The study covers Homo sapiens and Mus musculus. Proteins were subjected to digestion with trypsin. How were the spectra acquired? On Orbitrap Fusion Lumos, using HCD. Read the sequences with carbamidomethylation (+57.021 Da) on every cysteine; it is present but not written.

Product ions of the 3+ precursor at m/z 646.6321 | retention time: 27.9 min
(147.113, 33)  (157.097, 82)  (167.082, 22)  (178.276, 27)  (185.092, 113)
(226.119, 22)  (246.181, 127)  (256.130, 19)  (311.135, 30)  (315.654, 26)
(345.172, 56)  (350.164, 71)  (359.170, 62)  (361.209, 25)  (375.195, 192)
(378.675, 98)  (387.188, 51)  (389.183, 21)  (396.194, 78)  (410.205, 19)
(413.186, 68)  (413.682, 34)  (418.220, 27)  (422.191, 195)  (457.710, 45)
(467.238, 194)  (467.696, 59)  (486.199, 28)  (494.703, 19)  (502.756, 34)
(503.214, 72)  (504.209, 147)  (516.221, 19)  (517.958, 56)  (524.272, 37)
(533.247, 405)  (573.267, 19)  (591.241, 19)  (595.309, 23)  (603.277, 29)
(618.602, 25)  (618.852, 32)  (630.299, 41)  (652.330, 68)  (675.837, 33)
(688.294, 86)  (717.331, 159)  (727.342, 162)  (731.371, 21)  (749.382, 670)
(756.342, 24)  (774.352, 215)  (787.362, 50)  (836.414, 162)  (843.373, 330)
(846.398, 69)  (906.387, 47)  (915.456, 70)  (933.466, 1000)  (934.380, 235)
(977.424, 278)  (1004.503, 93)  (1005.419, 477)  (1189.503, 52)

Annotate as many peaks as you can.
y1 +K (147.11) | y2 +V (246.18) | y3 +D (361.21) | y4 +Y (524.27) | y5 +A (595.31) | y6 +G (652.33) | y7 +P (749.38) | y7++ (375.20) | y8 +S (836.41) | y9 +P (933.47) | y9++ (467.24) | y10 +A (1004.50) | y10++ (502.76) | b3 +RFN (418.22) | b4 +D (533.25) | b5 +P (630.30) | b5++ (315.65) | b6 +S (717.33) | b6++ (359.17) | b7 +G (774.35) | b8 +C (934.38) | b8++ (467.70) | b9 +A (1005.42) | b9++ (503.21) | b11 +PS (1189.50) | y7-H2O (731.37) | y9-H2O (915.46) | b4-NH3 (516.22) | b6-H2O++ (350.16) | b7-H2O (756.34) | b7-H2O++ (378.68) | b9-NH3++ (494.70) | a8 (906.39) | a9 (977.42) | internal-PS-CO (157.10) | internal-PS-H2O (167.08) | internal-PS (185.09) | internal-PGA (226.12) | internal-APS (256.13) | internal-PGAY (389.18) | internal-PSPGA (410.21) | internal-PGAYD (504.21) | internal-PSPGAY (573.27) | internal-PGAYDV (603.28)

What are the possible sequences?
#1 RFNDPSGCAPSPGAYDVK (99%)

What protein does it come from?
Hyaluronan mediated motility receptor (HMMR, O75330, Homo sapiens), residues 10 to 27 (other genes whose proteins hold it: 1).